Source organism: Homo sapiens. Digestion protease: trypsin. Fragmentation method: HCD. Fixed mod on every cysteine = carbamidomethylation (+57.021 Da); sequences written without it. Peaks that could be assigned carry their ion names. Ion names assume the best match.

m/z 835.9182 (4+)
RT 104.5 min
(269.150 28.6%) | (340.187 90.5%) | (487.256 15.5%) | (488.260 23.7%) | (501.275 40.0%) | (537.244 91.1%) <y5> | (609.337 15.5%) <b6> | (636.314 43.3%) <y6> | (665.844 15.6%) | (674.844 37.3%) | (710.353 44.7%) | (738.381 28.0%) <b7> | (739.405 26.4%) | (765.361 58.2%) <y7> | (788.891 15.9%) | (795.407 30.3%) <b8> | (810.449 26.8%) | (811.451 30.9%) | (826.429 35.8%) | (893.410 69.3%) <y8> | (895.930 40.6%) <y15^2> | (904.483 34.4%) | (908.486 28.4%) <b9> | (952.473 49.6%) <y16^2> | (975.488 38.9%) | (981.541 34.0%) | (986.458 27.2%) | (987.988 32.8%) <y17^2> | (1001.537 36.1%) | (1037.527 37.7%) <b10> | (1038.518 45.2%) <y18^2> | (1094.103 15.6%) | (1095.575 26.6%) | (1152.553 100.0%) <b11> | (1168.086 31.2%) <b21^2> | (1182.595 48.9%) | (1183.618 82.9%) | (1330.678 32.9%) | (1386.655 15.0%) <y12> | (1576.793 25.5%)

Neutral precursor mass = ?
A neutral mass of 3339.644 Da follows from (m/z − 1.00728) × 4.

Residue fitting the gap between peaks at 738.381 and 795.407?
The difference is 57.026, which corresponds to glycine (G), residue mass 57.021.

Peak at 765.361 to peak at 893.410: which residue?
The match is glutamine (Q): gap 128.049, residue mass 128.059.

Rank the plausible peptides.
VPNNALEGLEN(deam)LTALYLQHNEIQEVGSSMR, probability 95%

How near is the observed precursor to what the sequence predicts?
With a calculated m/z of 835.9174, the error comes to +0.9 ppm.

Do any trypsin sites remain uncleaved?
No missed cleavages.

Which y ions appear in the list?
y5, y6, y7, y8, y12, y15, y16, y17 and y18.